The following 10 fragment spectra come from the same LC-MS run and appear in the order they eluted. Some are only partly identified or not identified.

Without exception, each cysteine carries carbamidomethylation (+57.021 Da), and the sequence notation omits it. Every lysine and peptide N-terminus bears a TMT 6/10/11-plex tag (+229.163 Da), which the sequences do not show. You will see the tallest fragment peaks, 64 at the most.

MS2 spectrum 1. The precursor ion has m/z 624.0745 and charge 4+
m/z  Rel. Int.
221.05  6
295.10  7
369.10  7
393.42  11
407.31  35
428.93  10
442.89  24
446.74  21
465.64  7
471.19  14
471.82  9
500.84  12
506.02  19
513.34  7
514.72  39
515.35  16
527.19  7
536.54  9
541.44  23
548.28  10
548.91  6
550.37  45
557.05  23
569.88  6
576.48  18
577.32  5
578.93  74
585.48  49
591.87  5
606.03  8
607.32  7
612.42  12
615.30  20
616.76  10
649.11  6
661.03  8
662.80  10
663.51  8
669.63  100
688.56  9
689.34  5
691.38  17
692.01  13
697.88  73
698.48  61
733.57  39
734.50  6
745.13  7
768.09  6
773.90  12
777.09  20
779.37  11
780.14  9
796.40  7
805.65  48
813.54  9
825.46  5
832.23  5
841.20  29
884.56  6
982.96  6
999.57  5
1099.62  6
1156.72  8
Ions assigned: [(557.05, "y11(2+)"), (585.48, "y12(2+) +G"), (669.63, "y14(2+) +PA"), (446.74, "y14(3+)"), (697.88, "y15(2+) +G"), (465.64, "y15(3+)"), (733.57, "y16(2+) +A"), (777.09, "y17(2+) +S"), (805.65, "y18(2+) +G"), (841.20, "y19(2+) +A"), (813.54, "b6"), (407.31, "b6(2+)"), (442.89, "b7(2+) +A"), (471.19, "b8(2+) +G"), (514.72, "b9(2+) +S"), (1099.62, "b10 +A"), (550.37, "b10(2+)"), (1156.72, "b11 +G"), (578.93, "b11(2+)"), (662.80, "b13(2+) +PA"), (691.38, "b14(2+) +G"), (773.90, "b24(3+)"), (513.34, "b3-NH3"), (576.48, "y12-H2O(2+) or y6")]
Hits:
1. RGSPGEAGSAGPAGPP(ox)GLRGSP(ox)GSR	medium, 65%
2. RGSPGEAGSAGPAGP(ox)PGLRGSP(ox)GSR	very low, 10%

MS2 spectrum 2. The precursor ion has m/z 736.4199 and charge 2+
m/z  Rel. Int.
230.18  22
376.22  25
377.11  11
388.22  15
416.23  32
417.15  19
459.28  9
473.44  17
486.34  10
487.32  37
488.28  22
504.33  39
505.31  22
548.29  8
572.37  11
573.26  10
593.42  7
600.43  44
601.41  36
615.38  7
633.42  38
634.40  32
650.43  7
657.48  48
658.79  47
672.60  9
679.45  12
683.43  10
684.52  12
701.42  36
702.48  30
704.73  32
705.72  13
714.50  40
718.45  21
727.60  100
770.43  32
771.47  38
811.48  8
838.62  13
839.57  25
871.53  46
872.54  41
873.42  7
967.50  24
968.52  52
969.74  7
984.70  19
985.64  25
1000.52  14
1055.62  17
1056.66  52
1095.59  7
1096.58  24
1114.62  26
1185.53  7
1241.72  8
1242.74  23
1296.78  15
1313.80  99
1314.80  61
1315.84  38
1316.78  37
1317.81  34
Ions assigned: [(376.22, "y1 +K"), (504.33, "y2 +Q"), (633.42, "y3 +E"), (770.43, "y4 +H"), (871.53, "y5 +T"), (984.70, "y6 +L"), (1055.62, "y7 +A"), (416.23, "b2 +GE"), (487.32, "b3 +A"), (600.43, "b4 +L"), (701.42, "b5 +T"), (838.62, "b6 +H"), (967.50, "b7 +E"), (1095.59, "b8 +Q"), (548.29, "b8(2+)"), (486.34, "y2-H2O"), (615.38, "y3-H2O"), (683.43, "b5-H2O"), (388.22, "a2"), (459.28, "a3"), (572.37, "a4")]
Hits:
1. GEALTHEQK selected as M+1	high, 99%
Molecular formula: C58[13C]8H109N15[15N]2O20; Residues whose order the peaks leave open: G1-E2

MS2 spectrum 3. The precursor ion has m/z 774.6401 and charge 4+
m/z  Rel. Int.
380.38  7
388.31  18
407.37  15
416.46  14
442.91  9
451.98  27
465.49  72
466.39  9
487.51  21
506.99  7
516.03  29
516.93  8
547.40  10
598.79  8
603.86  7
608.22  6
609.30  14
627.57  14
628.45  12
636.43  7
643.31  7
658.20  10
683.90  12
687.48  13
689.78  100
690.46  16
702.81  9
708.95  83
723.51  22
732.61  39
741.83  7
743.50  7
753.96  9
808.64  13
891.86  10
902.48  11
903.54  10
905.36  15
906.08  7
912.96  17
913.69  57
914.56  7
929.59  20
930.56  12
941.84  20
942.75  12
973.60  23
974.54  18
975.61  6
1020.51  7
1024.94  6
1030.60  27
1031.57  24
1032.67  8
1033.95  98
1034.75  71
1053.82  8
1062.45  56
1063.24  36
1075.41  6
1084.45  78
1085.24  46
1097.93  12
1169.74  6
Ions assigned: [(547.40, "y3 +GNK"), (380.38, "y5(2+) +PD"), (929.59, "y7 +P(ox)G"), (465.49, "y7(2+)"), (658.20, "y12(2+)"), (912.96, "y17(2+)"), (609.30, "y17(3+)"), (941.84, "y18(2+) +G"), (1033.95, "y20(2+) +PS"), (689.78, "y20(3+)"), (1062.45, "y21(2+) +G"), (1097.93, "y22(2+) +A"), (388.31, "b2 +GT"), (687.48, "b5 +P(ox)GE"), (902.48, "b8 +SGA"), (973.60, "b9 +A"), (1030.60, "b10 +G"), (891.86, "b18(2+)"), (1084.45, "b23(2+)"), (930.56, "y7+i"), (974.54, "b9+i")]
Hits:
1. GTP(ox)GESGAAGPSGPIGSRGP(ox)SGAP(ox)GPDGNK	very low, 20%
2. GTP(ox)GESGAAGPSGP(ox)IGSRGPSGAP(ox)GPDGNK	very low, 15%

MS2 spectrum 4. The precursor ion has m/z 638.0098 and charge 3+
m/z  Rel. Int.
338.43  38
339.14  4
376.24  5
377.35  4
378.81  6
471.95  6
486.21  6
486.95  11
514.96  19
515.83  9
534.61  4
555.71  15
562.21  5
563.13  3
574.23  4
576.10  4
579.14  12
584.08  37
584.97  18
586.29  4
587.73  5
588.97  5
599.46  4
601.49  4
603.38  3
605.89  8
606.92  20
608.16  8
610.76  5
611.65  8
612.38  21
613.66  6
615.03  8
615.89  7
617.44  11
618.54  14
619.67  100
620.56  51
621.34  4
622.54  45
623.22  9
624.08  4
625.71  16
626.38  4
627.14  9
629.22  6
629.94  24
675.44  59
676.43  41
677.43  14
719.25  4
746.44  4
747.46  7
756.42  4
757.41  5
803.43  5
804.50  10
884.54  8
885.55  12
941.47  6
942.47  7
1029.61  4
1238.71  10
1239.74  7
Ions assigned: [(376.24, "y1 +K"), (562.21, "y3 +GE"), (675.44, "y4 +P(ox)"), (338.43, "y4(2+)"), (746.44, "y5 +A"), (803.43, "y6 +G"), (486.21, "y8(2+) +PA"), (514.96, "y9(2+) +G"), (579.14, "y10(2+) +Q"), (586.29, "b4"), (756.42, "b6 +GL"), (884.54, "b7 +Q"), (941.47, "b8 +G"), (555.71, "b10(2+) +PA"), (584.08, "b11(2+) +G"), (619.67, "b12(2+) +A")]
Hits:
1. AGDP(ox)GLQGPAGAP(ox)GEK	medium, 70%

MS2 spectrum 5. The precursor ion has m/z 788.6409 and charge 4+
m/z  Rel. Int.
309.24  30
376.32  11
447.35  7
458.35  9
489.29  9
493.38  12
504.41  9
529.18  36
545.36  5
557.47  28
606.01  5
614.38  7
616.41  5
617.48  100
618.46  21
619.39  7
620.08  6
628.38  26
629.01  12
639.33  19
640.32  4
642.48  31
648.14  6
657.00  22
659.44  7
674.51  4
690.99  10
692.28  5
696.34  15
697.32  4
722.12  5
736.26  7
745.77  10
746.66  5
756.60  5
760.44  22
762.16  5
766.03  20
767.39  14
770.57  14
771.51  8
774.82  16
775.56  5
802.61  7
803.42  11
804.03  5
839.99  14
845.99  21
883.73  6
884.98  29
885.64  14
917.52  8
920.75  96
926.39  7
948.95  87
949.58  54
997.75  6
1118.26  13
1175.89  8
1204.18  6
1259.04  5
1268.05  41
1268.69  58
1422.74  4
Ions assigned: [(376.32, "y1 +K"), (447.35, "y2 +A"), (504.41, "y3 +G"), (617.48, "y4 +P(ox)"), (309.24, "y4(2+)"), (917.52, "y7 +DGQ"), (628.38, "y11(2+)"), (657.00, "y12(2+) +G"), (692.28, "y13(2+) +A"), (766.03, "y14(2+) +F"), (493.38, "b8(2+)"), (529.18, "b9(2+) +A"), (557.47, "b10(2+) +G"), (606.01, "b11(2+) +P"), (690.99, "b13(2+) +P(ox)G"), (884.98, "b17(2+)"), (920.75, "b18(2+) +A"), (948.95, "b19(2+) +G"), (997.75, "b20(2+) +P"), (1118.26, "b23(2+) +P(ox)GA"), (1175.89, "b24(2+) +D"), (1204.18, "b25(2+) +G"), (1268.05, "b26(2+) +Q"), (1259.04, "b26-H2O(2+)"), (618.46, "y4+i")]
Hits:
1. GAP(ox)GDRGEAGPP(ox)GP(ox)AGFAGPP(ox)GADGQP(ox)GAK	medium, 65%
2. GAP(ox)GDRGEAGP(ox)P(ox)GPAGFAGPP(ox)GADGQP(ox)GAK	very low, 5%

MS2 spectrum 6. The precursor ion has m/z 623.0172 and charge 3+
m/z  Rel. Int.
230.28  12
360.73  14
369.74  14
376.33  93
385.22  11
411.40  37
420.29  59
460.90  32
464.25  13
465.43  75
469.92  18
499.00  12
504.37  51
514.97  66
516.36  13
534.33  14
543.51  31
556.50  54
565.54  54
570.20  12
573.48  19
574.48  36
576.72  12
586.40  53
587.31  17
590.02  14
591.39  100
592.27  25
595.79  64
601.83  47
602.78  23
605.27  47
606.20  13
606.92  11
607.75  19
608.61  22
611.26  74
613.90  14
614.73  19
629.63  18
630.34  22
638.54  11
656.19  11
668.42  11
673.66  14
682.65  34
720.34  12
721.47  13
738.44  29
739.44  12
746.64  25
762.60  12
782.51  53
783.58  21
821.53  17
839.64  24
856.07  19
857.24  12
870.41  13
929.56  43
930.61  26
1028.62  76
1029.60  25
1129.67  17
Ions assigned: [(376.33, "y1 +K"), (504.37, "y2 +Q"), (591.39, "y3 +S"), (738.44, "y4 +M(ox)"), (369.74, "y4(2+)"), (420.29, "y5(2+) +T"), (469.92, "y6(2+) +V"), (543.51, "y7(2+) +F"), (586.40, "b3 +DQI"), (782.51, "b5 +PV"), (929.56, "b6 +F"), (465.43, "b6(2+)"), (1028.62, "b7 +V"), (514.97, "b7(2+)"), (1129.67, "b8 +T"), (565.54, "b8(2+)"), (682.65, "b10(2+) +M(ox)S"), (746.64, "b11(2+) +Q"), (534.33, "y7-H2O(2+)"), (556.50, "b8-H2O(2+)"), (587.31, "b3+i"), (592.27, "y3+i"), (739.44, "y4+i"), (783.58, "b5+i"), (930.61, "b6+i"), (1029.60, "b7+i")]
Hits:
1. DQIPVFVTM(ox)SQK	high, 99%
Molecular formula: C78[13C]8H141N17[15N]2O24S; Protein's organism: Mus musculus; Residues whose order the peaks leave open: D1-I3, P4-V5

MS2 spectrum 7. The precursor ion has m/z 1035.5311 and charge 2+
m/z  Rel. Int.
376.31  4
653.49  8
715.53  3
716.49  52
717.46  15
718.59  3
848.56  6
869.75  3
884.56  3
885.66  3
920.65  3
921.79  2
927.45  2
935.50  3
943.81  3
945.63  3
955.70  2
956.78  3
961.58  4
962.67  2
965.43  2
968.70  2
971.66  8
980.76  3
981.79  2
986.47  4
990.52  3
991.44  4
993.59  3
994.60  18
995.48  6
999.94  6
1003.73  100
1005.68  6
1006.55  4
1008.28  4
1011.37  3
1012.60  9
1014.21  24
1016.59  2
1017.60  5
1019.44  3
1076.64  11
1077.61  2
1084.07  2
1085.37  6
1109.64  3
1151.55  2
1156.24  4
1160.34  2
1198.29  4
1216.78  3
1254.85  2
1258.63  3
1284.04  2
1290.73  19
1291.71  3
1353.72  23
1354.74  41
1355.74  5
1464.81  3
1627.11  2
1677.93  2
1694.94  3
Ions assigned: [(376.31, "y1 +K"), (716.49, "y4 +PNE"), (994.60, "y6 +YD"), (1109.64, "y7 +D"), (1353.72, "y9 +PF"), (717.46, "b4"), (961.58, "b6 +PF"), (1076.64, "b7 +D"), (1354.74, "b9 +YD"), (1694.94, "b12 +PNE"), (1464.81, "y10-NH3"), (1677.93, "b12-NH3"), (718.59, "b4+i"), (962.67, "b6+i"), (995.48, "y6+i"), (1077.61, "b7+i"), (1355.74, "b9+i")]
Hits:
1. VM(ox)LQPFDYDPNEK	low, 55%

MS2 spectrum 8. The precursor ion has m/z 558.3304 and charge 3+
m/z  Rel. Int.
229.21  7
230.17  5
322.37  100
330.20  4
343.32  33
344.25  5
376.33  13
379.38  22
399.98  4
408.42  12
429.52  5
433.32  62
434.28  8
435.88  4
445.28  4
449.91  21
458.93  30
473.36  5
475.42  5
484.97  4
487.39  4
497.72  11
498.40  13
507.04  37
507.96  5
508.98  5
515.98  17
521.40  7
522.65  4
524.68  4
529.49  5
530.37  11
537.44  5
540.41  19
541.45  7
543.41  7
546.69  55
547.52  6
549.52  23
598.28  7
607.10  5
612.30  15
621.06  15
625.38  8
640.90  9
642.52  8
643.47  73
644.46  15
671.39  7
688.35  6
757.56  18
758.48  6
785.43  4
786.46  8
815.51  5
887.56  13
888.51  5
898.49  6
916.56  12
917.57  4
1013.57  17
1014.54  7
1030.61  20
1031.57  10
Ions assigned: -
Hits: no reliable match

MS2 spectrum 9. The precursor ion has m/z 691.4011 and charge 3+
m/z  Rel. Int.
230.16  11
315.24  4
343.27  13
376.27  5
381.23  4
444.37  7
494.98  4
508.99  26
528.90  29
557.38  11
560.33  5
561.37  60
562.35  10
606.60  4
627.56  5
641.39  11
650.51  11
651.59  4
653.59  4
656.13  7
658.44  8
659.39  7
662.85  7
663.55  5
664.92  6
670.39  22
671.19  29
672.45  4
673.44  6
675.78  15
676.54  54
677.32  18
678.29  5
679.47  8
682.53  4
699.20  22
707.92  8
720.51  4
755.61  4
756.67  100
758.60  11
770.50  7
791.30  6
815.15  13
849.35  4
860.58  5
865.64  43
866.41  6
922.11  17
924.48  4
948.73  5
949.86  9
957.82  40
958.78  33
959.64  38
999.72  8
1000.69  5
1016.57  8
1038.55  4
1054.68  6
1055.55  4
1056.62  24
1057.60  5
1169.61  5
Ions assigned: [(376.27, "y1 +K"), (561.37, "y4 +GGA"), (676.54, "y5 +D"), (791.30, "y6 +D"), (959.64, "y8 +PA"), (1056.62, "y9 +P"), (528.90, "y9(2+)"), (758.60, "y12(2+) +LW(kyn)R"), (815.15, "y13(2+) +L"), (865.64, "y14(2+) +T"), (343.27, "b1 +I"), (444.37, "b2 +T"), (670.39, "b4 +LL"), (860.58, "b5 +W(kyn)"), (1016.57, "b6 +R"), (508.99, "b6(2+)"), (641.39, "b9(2+) +PPA"), (699.20, "b10(2+) +D"), (756.67, "b11(2+) +D"), (658.44, "y5-H2O"), (999.72, "b6-NH3"), (315.24, "a1"), (557.38, "b3 or b7(2+)"), (562.35, "y4+i"), (1000.69, "b6-NH3+i"), (1057.60, "y9+i")]
Hits:
1. ITLLW(kyn)RPPADDGGAK	fairly high, 90%
Molecular formula: C88[13C]8H156N22[15N]2O26; Protein's organism: Mus musculus; Residues whose order the peaks leave open: P8-A9, G12-A14

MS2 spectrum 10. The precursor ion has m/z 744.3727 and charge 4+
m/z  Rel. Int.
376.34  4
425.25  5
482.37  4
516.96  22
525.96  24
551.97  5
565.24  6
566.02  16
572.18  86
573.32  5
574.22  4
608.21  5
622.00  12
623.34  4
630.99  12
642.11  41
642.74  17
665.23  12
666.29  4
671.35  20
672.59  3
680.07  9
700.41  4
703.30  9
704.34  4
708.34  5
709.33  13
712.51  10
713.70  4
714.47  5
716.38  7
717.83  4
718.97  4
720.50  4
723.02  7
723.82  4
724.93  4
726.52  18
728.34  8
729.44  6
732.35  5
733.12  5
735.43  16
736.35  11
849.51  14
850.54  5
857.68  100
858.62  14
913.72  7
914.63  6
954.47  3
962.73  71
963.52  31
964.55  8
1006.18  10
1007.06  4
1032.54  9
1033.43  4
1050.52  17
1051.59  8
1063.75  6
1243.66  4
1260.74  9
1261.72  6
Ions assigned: [(376.34, "y1 +K"), (623.34, "y9(2+)"), (680.07, "y10(2+) +I"), (857.68, "y13(2+) +PEE"), (572.18, "y13(3+)"), (962.73, "y15(2+) +PL"), (642.11, "y15(3+)"), (1006.18, "y16(2+) +S"), (671.35, "y16(3+)"), (709.33, "y17(3+) +N"), (849.51, "b5"), (1050.52, "b7 +NS"), (525.96, "b7(2+)"), (1260.74, "b9 +PL"), (630.99, "b9(2+)"), (1032.54, "b7-H2O"), (1243.66, "b9-NH3"), (566.02, "y8(2+) or y13-H2O(3+)"), (850.54, "b5+i"), (1051.59, "b7+i"), (1261.72, "b9+i")]
Hits:
1. LDDYLNSPLPEEIDTNTHGDEK selected as M+1	high, 98%
Molecular formula: C123[13C]8H203N29[15N]2O47; Protein's organism: Mus musculus; Residues whose order the peaks leave open: L1-L5, P8-L9, P10-E12, D14-E21

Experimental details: The origin of the sample is Mus musculus. The study tests whether alternative complement pathway factor B (Cfb) is needed for sub-RPE deposit formation in Efemp1 R345W knock-in mice, a model with features of age-related macular degeneration. Eye proteomes from aged mice of different genotypes were compared by TMT11 multiplexed quantitative proteomics. All runs are fractions of one pooled labelled sample. Whole eyes minus lens; reduction, alkylation, ethanol-chloroform precipitation, trypsin digestion, TMT11 labelling, pooled, high-pH reversed-phase fractionation into 12 fractions, SPS-MS3 on Orbitrap Fusion Lumos. Digestion protease: trypsin. Run on Orbitrap Fusion Lumos, fragmented with CID. Fragments were measured at unit resolution, so match them within 0.5 m/z.